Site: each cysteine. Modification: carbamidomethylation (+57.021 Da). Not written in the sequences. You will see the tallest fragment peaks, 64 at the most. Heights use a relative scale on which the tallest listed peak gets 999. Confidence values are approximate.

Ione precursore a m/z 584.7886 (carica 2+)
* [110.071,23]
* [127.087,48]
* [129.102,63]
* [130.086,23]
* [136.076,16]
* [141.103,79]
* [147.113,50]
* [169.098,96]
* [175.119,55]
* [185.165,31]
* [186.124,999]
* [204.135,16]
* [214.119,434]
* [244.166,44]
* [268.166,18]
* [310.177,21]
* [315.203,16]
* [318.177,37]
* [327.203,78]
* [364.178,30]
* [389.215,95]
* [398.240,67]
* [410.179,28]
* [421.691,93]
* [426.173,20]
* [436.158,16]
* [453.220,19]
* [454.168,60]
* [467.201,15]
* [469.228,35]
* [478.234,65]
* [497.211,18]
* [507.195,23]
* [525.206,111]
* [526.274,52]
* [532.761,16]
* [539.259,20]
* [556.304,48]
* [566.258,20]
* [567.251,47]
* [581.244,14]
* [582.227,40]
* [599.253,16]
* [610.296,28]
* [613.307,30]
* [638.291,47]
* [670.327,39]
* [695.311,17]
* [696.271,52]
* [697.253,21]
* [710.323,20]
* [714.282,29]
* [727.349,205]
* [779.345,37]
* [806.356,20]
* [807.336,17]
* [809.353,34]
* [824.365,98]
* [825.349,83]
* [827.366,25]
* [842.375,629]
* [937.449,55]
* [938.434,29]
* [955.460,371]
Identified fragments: 110.071 (H immonium) | 129.102 (y(1)-18) | 130.086 (y(1)-17) | 147.113 (y(1)) | 186.124 (a(2)) | 214.119 (b(2)) | 310.177 (b(3)-17) | 318.177 (y(3)) | 327.203 (b(3)) | 364.178 (y(8)^2) | 389.215 (y(4)) | 421.691 (y(9)^2) | 469.228 (y(10)-18^2) | 478.234 (y(10)^2) | 526.274 (y(5)) | 613.307 (y(6)) | 670.327 (y(7)) | 710.323 (y(8)-17) | 727.349 (y(8)) | 824.365 (y(9)-18) | 825.349 (y(9)-17) | 842.375 (y(9)) | 937.449 (y(10)-18) | 938.434 (y(10)-17) | 955.460 (y(10))
Possible sequences:
- NVIN(deam)GGSHAGNK (99%)
Calculated mass: 1167.5632 Da | Stretches of unproven order: N1-V2, G10-N11

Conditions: The origin of the sample is Homo sapiens. Experimental condition: clinical group: histologically normal; time: adult; material: retina; extract: SDS-PAGE gel protein fractionation; method: gel fractionation, LTQ Orbitrap Elite; fraction: 14. The data were collected using HCD fragmentation.